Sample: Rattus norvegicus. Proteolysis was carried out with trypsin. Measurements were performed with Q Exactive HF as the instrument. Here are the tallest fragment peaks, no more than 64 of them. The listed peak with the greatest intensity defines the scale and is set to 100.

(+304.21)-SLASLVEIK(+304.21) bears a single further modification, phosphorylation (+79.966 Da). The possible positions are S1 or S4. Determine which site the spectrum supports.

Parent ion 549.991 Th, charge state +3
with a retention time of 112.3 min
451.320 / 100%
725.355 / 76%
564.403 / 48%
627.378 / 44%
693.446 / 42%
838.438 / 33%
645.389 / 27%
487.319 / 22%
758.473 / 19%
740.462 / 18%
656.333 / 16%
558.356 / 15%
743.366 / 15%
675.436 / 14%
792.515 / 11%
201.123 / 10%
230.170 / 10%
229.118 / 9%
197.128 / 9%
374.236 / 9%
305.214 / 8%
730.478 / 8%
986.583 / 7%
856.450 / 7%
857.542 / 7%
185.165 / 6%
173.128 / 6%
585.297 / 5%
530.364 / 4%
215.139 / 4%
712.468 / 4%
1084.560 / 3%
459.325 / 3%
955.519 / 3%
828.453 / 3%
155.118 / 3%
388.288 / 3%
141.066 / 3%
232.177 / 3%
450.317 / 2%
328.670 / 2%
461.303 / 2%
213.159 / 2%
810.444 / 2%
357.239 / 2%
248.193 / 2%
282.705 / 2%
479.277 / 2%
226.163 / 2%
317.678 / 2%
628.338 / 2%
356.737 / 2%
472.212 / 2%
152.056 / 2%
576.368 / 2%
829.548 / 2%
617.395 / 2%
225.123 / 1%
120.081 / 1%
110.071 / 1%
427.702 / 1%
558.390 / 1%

Site = S1; peptide = (+304.21)-S(+79.97)LASLVEIK(+304.21). S1 accounts for b1 at 472.212, b2 at 585.297 and b3 at 656.333, which S4 cannot do.

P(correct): 99%
Fragment annotation:
- y1, 451.320
- b4-H2O, 725.355
- y2, 564.403
- y3, 693.446
- b5-H2O, 838.438
- b4-H3PO4, 645.389
- b2-H3PO4, 487.319
- b5-H3PO4, 758.473
- b3, 656.333
- b3-H3PO4, 558.356
- b4, 743.366
- y3-H2O, 675.436
- y4, 792.515
- int(SL), 201.123
- int(VE), 229.118
- whole tag, 305.214
- b7-H3PO4, 986.583
- b5, 856.450
- b6-H3PO4, 857.542
- int(LV-CO), 185.165
- int(SL-CO), 173.128
- b2, 585.297
- b7, 1084.560
- b6, 955.519
- a5, 828.453
- int(LV), 213.159
- y2(2+), 282.705
- y1(2+), 226.163
- a3, 628.338
- b1, 472.212